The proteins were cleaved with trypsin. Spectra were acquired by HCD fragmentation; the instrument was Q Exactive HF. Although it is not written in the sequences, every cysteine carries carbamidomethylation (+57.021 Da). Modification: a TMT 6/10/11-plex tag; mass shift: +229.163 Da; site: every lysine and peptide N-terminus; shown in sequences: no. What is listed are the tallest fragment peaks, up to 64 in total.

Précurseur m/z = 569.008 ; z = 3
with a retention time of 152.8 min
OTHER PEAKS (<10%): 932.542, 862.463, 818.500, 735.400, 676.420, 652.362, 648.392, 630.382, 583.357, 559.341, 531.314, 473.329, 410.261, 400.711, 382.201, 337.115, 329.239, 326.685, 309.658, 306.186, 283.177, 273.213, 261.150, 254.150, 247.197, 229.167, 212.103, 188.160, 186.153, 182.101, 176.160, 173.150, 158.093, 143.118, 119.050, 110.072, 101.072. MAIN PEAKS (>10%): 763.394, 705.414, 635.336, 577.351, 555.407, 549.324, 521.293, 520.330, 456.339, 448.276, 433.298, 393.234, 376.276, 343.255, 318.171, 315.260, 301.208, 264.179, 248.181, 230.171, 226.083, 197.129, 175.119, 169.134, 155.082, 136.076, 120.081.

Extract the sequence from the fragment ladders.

The precursor appears at m/z 569.008 with charge 3+; its neutral mass is 1704.002 Da.

y series from the C-terminal end, starting value H2O + H+ (19.018):
y1 376.276: +357.258 = K(+229.16)
y2 433.298: +57.022 = G
y3 520.330: +87.032 = S
y4 577.351: +57.021 = G
y5 676.420: +99.069 = V
From the final y ion to the full peptide (MH+): 1028.59 = a stretch that the mass alone does not identify

The b-ion series, read from the N-terminus, with a start of 1.007 (one proton):
b1 301.208: +300.201 = A with the terminal +229.16
b2 448.276: +147.068 = F
b3 549.324: +101.048 = T
b4 648.392: +99.068 = V
b5 705.414: +57.022 = G
b6 818.500: +113.086 = L/I
b ion 932.542: +114.042 = tentatively N, or G + G

Given the precursor mass, the b ion at 932.542 and the y ion at 676.420 break bonds that are 97.05 apart: P

These singly charged ions give only part of the sequence: AFTVGL<gap 114.042>PVGSGK. L = Leu or Ile.

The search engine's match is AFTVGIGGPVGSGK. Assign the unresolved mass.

114.042: GG, 114.043 by calculation
Total: 1703.998 Da calculated, 1704.002 Da from the precursor.

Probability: 99%
Labelled peaks:
ion	m/z
y1	376.276
y2	433.298
y3	520.330
y4	577.351
y5	676.420
b1	301.208
b2	448.276
b3	549.324
b4	648.392
b5	705.414
b6	818.500
b8	932.542
y4-H2O	559.341
b3-H2O	531.314
b4-H2O	630.382
a1	273.213
internal-GGP	212.103
internal-GPV	254.150
Imm-F	120.081
intact tag	230.171